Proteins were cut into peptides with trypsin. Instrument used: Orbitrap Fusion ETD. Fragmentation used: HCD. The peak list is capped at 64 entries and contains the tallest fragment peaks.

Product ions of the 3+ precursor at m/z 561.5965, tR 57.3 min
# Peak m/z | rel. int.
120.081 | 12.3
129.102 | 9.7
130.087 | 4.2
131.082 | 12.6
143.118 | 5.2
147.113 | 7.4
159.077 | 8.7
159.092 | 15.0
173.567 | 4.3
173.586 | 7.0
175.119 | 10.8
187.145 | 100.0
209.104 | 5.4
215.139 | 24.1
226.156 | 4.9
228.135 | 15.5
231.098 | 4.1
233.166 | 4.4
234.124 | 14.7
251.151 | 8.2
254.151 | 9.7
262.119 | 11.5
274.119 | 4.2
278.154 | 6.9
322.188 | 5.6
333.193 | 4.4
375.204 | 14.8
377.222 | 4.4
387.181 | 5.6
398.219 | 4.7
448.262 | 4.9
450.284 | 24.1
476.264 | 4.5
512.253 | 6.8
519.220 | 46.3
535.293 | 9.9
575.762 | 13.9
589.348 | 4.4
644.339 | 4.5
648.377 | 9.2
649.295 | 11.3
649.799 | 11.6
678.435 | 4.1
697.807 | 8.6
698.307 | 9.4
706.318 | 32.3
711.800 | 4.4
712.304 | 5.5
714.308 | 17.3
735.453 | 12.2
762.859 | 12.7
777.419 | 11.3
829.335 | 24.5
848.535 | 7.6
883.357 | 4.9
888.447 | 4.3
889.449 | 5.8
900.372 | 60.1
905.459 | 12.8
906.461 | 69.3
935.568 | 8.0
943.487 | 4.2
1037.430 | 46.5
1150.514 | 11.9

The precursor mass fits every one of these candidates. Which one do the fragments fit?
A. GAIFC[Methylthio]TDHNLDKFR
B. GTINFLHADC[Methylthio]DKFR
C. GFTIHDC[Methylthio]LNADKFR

B: GTINFLHADC[Methylthio]DKFR.

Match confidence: 0.99
Identified fragments: 120.081 = F immonium | 131.082 = a2 | 159.077 = b2 | 175.119 = y1 | 209.104 = int HA | 228.135 = int IN | 234.124 = int NF-CO | 251.151 = int LH | 254.151 = b3-H2O | 262.119 = int NF | 322.188 = y2 | 375.204 = int INF | 398.219 = int FLH | 450.284 = y3 | 519.220 = y8²⁺ | 575.762 = y9²⁺ | 649.295 = y10²⁺ | 649.799 = y10²⁺+i | 697.807 = y11-NH3²⁺ | 698.307 = y11-NH3²⁺+i | 706.318 = y11²⁺ | 714.308 = y5 | 762.859 = y12²⁺ | 829.335 = y6 | 900.372 = y7 | 1037.430 = y8 | 1150.514 = y9
Probably co-isolated: TLEELSAVMK, charge 2, m/z 560.80; its peaks: 147.113 = y1 | 215.139 = b2 | 278.154 = y2 | 377.222 = y3 | 448.262 = y4 | 535.293 = y5 | 648.377 = y6 | 777.419 = y7 | 906.461 = y8